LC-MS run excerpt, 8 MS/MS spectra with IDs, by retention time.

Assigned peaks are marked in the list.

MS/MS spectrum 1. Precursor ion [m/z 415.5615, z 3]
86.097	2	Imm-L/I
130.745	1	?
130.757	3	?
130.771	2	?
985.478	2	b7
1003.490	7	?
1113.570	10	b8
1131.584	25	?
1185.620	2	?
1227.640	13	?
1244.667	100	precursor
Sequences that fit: {"REREEREKL": "90%"}
PTMs: none
Formula: C50H89N19O18
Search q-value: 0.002
Residues the ladder does not order: R1-E7

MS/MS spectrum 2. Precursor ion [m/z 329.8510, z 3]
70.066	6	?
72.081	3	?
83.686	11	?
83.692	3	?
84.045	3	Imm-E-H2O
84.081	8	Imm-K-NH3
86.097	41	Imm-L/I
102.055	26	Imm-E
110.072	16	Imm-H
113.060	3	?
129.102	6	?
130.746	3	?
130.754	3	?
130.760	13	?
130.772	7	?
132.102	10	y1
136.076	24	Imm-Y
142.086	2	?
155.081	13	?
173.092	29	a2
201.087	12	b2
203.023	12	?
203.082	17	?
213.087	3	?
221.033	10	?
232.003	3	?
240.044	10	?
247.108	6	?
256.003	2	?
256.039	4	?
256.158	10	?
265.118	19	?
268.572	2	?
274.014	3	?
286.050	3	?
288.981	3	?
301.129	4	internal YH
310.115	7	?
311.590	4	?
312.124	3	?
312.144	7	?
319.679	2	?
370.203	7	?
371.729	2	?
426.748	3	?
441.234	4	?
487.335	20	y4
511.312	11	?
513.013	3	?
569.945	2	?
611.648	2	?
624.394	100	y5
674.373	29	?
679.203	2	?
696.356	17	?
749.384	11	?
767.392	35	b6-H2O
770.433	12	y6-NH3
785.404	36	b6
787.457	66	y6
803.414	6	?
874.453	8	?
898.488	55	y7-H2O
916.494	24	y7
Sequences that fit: {"AEYHRKAL": "99%"}
PTMs: none
Formula: C44H70N14O12
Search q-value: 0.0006
Residues the ladder does not order: R5-K6

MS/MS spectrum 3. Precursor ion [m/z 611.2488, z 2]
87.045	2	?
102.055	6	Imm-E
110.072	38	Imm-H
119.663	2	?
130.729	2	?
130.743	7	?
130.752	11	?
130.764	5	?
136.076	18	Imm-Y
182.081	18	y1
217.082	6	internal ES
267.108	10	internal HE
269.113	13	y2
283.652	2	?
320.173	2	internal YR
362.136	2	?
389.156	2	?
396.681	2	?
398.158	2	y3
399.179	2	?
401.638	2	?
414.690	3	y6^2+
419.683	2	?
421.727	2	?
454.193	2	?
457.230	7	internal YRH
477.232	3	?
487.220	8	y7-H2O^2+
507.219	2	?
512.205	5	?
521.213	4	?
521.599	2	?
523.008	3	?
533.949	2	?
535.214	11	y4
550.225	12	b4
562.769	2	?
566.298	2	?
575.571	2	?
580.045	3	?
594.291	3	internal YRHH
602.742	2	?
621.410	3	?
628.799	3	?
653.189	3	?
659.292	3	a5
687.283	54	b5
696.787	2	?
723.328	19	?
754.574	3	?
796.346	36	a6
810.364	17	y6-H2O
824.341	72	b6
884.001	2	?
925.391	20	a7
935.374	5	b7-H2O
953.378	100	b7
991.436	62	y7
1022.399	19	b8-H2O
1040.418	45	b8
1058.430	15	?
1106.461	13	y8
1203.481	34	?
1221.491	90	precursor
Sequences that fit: {"DDYRHHESY": "99%"}
PTMs: none
Formula: C52H68N16O19
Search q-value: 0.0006
Residues the ladder does not order: none

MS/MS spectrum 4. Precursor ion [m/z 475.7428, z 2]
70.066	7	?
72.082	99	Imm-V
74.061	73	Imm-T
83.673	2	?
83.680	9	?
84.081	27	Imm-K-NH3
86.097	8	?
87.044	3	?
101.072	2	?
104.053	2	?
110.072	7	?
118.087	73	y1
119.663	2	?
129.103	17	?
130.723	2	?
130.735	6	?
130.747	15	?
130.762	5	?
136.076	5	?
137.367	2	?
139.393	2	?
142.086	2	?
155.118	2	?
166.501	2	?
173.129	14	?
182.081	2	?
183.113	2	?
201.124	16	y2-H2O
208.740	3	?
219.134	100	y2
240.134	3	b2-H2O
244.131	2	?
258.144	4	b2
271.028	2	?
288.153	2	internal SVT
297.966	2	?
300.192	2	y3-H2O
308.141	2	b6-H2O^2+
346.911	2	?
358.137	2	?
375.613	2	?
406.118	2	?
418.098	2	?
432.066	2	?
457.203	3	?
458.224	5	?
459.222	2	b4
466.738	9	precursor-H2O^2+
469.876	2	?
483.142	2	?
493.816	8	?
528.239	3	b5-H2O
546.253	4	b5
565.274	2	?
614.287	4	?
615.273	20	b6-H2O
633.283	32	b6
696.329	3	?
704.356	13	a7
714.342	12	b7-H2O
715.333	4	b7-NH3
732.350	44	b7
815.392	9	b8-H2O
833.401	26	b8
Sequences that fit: {"KENSSSVTV": "99%"}
PTMs: none
Formula: C38H67N11O17
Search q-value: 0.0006
Residues the ladder does not order: K1-E2, N3-S4

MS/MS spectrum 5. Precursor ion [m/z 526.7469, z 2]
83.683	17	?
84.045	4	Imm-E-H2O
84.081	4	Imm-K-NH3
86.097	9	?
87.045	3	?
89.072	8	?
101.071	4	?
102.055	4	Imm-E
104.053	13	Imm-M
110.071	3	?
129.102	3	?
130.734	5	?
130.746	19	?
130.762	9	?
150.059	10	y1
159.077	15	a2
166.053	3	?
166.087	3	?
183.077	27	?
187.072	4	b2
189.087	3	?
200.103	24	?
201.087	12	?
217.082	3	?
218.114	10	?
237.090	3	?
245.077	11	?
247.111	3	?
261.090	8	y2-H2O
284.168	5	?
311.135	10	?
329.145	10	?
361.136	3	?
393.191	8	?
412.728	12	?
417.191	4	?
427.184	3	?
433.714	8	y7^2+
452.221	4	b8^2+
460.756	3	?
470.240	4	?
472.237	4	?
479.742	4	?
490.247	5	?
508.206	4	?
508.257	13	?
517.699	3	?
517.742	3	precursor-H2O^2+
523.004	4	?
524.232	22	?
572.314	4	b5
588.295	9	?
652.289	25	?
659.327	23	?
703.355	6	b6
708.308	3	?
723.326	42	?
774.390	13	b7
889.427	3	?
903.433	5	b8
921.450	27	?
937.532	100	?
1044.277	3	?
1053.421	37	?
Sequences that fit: {"GETRKMAEM": "90%"}
PTMs: none
Formula: C41H73N13O15S2
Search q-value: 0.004
Residues the ladder does not order: G1-E2, T3-K5

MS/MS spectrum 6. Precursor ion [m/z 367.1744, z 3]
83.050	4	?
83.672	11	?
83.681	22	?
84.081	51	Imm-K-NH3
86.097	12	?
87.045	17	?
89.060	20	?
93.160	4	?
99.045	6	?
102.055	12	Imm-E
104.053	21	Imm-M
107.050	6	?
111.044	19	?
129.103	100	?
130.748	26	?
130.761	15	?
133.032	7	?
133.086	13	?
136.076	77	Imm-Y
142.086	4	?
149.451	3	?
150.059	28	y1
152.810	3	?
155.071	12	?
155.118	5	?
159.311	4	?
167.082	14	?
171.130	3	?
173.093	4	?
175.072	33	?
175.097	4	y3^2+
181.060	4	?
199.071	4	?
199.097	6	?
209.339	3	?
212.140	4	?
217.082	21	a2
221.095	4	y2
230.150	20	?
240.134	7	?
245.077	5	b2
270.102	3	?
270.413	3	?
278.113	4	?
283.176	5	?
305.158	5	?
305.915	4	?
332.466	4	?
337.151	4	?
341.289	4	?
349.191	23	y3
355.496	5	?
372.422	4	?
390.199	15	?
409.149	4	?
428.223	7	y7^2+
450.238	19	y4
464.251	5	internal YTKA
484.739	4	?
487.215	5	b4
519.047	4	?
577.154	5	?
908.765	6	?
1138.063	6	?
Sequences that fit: {"DEKNYTKAM": "99%"}
PTMs: none
Formula: C46H74N12O17S
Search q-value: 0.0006
Residues the ladder does not order: D1-E2, K3-N4

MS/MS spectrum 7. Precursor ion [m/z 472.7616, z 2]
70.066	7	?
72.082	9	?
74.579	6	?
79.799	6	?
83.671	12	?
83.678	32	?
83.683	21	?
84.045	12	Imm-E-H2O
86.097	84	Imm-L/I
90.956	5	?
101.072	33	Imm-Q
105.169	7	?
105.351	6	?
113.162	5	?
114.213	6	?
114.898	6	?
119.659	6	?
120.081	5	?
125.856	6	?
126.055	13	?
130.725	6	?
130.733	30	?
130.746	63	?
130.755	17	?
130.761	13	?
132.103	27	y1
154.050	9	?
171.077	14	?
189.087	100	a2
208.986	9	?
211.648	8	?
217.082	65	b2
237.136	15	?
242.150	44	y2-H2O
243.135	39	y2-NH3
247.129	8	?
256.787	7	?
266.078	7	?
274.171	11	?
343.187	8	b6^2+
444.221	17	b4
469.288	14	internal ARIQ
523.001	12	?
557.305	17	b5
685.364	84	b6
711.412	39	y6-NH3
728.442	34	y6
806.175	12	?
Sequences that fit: {"SEARIQQL": "98%"}
PTMs: none
Formula: C39H69N13O14
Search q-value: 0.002
Residues the ladder does not order: S1-E2, A3-R4

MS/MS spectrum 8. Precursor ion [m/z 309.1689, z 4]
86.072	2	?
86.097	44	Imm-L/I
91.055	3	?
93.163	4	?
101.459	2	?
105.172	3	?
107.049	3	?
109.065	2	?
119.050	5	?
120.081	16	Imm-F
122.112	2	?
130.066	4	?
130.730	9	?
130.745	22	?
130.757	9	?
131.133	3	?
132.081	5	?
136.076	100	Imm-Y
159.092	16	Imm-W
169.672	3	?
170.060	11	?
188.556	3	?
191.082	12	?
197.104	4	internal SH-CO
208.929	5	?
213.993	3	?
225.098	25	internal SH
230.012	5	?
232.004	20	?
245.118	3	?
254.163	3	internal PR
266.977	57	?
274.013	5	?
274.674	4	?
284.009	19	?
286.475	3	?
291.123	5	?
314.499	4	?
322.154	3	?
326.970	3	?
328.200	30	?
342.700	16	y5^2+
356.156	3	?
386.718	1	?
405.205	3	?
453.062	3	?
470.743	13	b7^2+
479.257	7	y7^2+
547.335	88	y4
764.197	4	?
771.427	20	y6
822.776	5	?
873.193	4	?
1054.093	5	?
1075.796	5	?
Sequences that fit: {"LYWSHPRKF": "99%"}
PTMs: none
Formula: C61H84N16O12
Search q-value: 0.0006
Residues the ladder does not order: L1-Y2, P6-R7, K8-F9

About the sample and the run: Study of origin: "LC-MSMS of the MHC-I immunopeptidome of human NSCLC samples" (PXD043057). Species: Homo sapiens. Conditions of this sample: material: lung tumor tissue; clinical group: non-small cell lung carcinoma; extract: MHC class I immunoprecipitation (W6/32), eluted peptides. The analysis was done without digesting the sample with a protease. Measured on orbitrap.